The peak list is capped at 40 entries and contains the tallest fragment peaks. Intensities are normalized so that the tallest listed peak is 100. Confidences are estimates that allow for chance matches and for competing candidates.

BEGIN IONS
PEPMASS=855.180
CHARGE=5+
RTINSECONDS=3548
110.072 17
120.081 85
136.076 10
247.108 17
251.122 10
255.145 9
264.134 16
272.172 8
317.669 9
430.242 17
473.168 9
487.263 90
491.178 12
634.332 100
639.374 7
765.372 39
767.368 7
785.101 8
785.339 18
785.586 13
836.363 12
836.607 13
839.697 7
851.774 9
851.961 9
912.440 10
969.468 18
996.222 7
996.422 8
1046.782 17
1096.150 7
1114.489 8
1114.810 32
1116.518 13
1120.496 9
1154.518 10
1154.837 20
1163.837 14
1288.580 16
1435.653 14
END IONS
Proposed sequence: QYDTYGEEGLKDGHQSSHGDIFSHFFGDFGFMFGGTPR selected as M+1 - probable
Theoretical neutral mass: 4269.8552 Da
Share of listed intensity explained: 62%
Bonds covered: 9 of 37
Identified fragments: imm. H 110.072, imm. F 120.081, imm. Y 136.076, y2-NH3 255.145, a2 264.134, y2 272.172, y6++ 317.669, y4 430.242, y5 487.263, b4-NH3 491.178, y6 634.332, y7 765.372, y8 912.440, y9 969.468, y12 1288.580, y13 1435.653

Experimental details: The sample comes from Homo sapiens. The digestion used trypsin. Fragmentation was done with HCD.